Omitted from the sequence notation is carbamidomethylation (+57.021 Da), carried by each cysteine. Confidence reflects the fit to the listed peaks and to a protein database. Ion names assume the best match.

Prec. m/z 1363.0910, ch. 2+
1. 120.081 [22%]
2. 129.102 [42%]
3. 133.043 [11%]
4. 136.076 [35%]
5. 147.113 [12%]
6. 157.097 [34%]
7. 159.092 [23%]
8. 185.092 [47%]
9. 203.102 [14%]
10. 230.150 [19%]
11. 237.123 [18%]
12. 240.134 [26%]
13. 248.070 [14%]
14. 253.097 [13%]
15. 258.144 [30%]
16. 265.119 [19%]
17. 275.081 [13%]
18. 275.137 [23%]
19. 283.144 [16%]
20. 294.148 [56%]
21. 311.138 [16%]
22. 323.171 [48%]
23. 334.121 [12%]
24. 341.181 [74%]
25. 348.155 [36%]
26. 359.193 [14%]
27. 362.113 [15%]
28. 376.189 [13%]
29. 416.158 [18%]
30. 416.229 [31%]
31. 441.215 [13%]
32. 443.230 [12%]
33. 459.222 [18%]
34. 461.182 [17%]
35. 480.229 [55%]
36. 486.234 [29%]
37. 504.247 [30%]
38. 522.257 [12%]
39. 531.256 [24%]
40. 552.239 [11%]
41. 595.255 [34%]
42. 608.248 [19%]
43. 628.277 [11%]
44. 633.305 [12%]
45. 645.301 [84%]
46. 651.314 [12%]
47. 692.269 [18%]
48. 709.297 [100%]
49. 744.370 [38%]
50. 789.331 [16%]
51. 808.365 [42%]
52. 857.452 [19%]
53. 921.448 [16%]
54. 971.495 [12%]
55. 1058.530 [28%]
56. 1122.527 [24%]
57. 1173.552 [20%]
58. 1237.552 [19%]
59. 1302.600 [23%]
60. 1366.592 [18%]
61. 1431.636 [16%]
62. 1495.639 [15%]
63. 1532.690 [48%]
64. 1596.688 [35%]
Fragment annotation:
| m/z | ion |
|---|---|
| 147.11 | y1 +K |
| 294.15 | y2 +M[Oxidation] |
| 480.23 | y3 +W |
| 595.26 | y4 +D |
| 709.30 | y5 +N |
| 808.37 | y6 +V |
| 921.45 | y7 +L |
| 1122.53 | y9 +SN |
| 1237.55 | y10 +D |
| 1366.59 | y11 +E |
| 1495.64 | y12 +E |
| 1596.69 | y13 +T |
| 157.10 | b2 +GV |
| 258.14 | b3 +T |
| 359.19 | b4 +T |
| 522.26 | b5 +Y |
| 416.23 | y3-CH4SO |
| 531.26 | y4-CH4SO |
| 645.30 | y5-CH4SO |
| 692.27 | y5-NH3 |
| 744.37 | y6-CH4SO |
| 857.45 | y7-CH4SO |
| 971.50 | y8-CH4SO |
| 1058.53 | y9-CH4SO |
| 1173.55 | y10-CH4SO |
| 1302.60 | y11-CH4SO |
| 1431.64 | y12-CH4SO |
| 1532.69 | y13-CH4SO |
| 240.13 | b3-H2O |
| 341.18 | b4-H2O |
| 504.25 | b5-H2O |
| 651.31 | b6-H2O |
| 129.10 | a2 |
| 230.15 | a3 |
| 185.09 | int(TT-H2O) |
| 203.10 | int(TT) |
| 237.12 | int(TY-CO) |
| 248.07 | int(SC) |
| 265.12 | int(TY) |
| 275.08 | int(CN) |
| 283.14 | int(YF-CO) |
| 311.14 | int(YF) |
| 334.12 | int(WM[Oxidation]) |
| 362.11 | int(SCN) |
| 416.16 | int(NDW) |
| 461.18 | int(SCNV) |
| 120.08 | imm(F) |
| 133.04 | imm(C(cam)) |
| 136.08 | imm(Y) |
| 159.09 | imm(W) |
What it could be: {"GVTTYFSCNVTEEDSNLVNDWM[Oxidation]K": "99%"}
Theoretical neutral mass: 2724.1683 Da | Share of listed intensity explained: 83% | Bonds covered: 16 of 22 | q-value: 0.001 | Order taken from the database: G1-V2, F6-V10, S15-N16

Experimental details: Organisms in this study: Spodoptera frugiperda and Trichoplusia ni. Sample conditions: strain: Sf21; material: cells; extract: tryptic peptides, high pH reversed-phase prefractionated; method: MaxQuant Andromeda peak list, HCD FTMS. Proteins were proteolysed with trypsin. These are deconvoluted peaks, so an ion of higher charge, the precursor included, can appear at its 1+ m/z.